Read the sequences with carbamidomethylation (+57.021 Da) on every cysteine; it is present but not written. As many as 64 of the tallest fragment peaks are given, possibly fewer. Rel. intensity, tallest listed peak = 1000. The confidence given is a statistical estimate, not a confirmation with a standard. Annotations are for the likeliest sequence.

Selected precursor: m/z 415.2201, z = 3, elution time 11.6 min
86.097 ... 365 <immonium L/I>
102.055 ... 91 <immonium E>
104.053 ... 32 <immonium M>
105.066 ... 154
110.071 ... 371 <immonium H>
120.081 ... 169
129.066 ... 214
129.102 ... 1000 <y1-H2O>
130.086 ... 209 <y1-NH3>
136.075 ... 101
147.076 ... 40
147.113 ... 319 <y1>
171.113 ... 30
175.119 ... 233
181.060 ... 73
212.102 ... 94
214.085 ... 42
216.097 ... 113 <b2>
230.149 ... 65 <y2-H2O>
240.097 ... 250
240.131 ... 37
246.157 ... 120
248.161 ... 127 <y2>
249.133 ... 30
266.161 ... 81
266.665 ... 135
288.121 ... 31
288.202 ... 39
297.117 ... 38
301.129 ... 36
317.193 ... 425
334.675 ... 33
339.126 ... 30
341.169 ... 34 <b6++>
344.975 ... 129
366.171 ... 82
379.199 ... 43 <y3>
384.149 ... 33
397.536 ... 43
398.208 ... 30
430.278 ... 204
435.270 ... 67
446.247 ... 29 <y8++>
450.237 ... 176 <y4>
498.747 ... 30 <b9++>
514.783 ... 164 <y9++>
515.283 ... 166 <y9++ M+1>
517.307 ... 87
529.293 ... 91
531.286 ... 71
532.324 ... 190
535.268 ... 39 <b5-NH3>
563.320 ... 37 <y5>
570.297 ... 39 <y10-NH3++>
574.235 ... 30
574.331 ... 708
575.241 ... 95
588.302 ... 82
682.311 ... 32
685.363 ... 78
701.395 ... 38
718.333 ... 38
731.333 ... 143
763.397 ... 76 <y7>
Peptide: SQHKAEIAMTK, probability 0.99
Calculated mass: 1242.6391 Da
Precursor mass error: -0.5 ppm
Share of listed intensity explained: 43%
Bond coverage: 8 of 10
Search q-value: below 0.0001
From protein: Uncharacterized protein (100123392, A0A7M7G7D5)
Location: 184-194
Organism: Nasonia vitripennis
Stretches of unproven order: S1-Q2, A5-E6

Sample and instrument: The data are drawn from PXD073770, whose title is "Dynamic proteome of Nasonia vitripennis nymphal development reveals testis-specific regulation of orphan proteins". The sample was sourced from Nasonia vitripennis. The proteins had been digested by trypsin. Instrument for these spectra: Q Exactive HF.